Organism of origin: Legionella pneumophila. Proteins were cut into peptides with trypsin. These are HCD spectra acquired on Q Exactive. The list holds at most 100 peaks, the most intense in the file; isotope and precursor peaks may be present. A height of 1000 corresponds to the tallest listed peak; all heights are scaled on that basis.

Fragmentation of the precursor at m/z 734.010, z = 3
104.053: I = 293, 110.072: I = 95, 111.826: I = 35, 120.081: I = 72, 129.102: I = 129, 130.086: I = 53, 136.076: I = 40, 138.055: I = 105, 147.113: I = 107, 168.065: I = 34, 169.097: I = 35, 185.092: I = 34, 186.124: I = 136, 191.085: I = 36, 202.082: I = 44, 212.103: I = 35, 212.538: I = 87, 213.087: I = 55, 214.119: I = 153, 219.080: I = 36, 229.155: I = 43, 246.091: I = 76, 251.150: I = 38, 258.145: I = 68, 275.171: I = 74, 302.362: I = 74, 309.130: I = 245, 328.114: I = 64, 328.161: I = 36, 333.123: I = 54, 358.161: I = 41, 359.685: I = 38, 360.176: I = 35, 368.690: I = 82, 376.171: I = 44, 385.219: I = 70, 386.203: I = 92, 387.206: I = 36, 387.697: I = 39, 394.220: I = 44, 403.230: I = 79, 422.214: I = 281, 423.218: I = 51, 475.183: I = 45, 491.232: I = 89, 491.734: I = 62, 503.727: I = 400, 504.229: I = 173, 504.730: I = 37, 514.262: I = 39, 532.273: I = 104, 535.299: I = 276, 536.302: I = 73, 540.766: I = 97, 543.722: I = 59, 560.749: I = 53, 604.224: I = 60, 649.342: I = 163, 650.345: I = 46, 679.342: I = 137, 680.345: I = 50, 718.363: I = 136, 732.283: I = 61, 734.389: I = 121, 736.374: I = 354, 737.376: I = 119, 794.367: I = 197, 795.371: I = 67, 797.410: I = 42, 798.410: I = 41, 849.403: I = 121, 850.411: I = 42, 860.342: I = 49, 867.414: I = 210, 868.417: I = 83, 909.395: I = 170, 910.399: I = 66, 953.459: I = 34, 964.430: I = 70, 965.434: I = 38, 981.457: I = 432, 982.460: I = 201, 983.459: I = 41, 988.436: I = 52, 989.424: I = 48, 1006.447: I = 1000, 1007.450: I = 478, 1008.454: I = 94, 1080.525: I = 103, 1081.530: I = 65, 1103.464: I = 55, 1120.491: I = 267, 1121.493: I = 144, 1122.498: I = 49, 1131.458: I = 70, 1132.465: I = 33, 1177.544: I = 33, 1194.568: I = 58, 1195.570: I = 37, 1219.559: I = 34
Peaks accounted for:
- 104.05: imm M
- 110.07: imm H
- 120.08: imm F
- 129.10: y1-H2O
- 130.09: y1-NH3
- 147.11: y1
- 185.09: int(PD-CO)
- 186.12: int(NV-CO)
- 191.09: int(SM-CO)
- 202.08: int(NS)
- 212.10: int(NP)
- 213.09: int(PD)
- 214.12: int(NV)
- 219.08: int(SM)
- 246.09: int(MN)
- 251.15: int(HI)
- 258.15: y2-NH3
- 275.17: y2
- 309.13: b3
- 328.11: int(PDD)
- 328.16: int(NVN)
- 333.12: int(NSM)
- 359.69: b7-H2O++
- 360.18: b7-NH3++
- 368.69: b7++
- 385.22: y3-H2O
- 386.20: y3-NH3
- 387.21: y3-NH3 M+1
- 394.22: a4
- 403.23: y3
- 422.21: b4
- 423.22: b4 M+1
- 475.18: int(PDDF)
- 491.23: b9++
- 491.73: b9++ M+1
- 503.73: y8++
- 504.23: y8++ M+1
- 504.73: y8++ M+2
- 514.26: y4-H2O
- 532.27: y4
- 535.30: b5
- 536.30: b5 M+1
- 540.77: b10++
- 560.75: y9++
- 604.22: int(PDDFE)
- 649.34: b6
- 650.35: b6 M+1
- 679.34: y5
- 680.35: y5 M+1
- 718.36: b7-H2O
- 732.28: int(PDDFEQ)
- 736.37: b7
- 737.38: b7 M+1
- 794.37: y6
- 795.37: y6 M+1
- 849.40: b8-H2O
- 850.41: b8-H2O M+1
- 867.41: b8
- 868.42: b8 M+1
- 909.40: y7
- 910.40: y7 M+1
- 953.46: a9
- 964.43: b9-NH3
- 965.43: b9-NH3 M+1
- 981.46: b9
- 982.46: b9 M+1
- 983.46: b9 M+2
- 988.44: y8-H2O
- 989.42: y8-NH3
- 1006.45: y8
- 1007.45: y8 M+1
- 1008.45: y8 M+2
- 1080.53: b10
- 1081.53: b10 M+1
- 1103.46: y9-NH3
- 1120.49: y9
- 1121.49: y9 M+1
- 1122.50: y9 M+2
- 1177.54: b11-NH3
- 1194.57: b11
- 1195.57: b11 M+1
- 1219.56: y10
Assignment: NGHIINSMNVNPDDFEQQK
Posterior probability: 99%
Cleavages seen: 16 of 18
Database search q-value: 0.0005
From protein: Rhodanese sulfurtransferase like protein (pspE, A0A131MSK0)
Residues the ladder does not order: N1-H3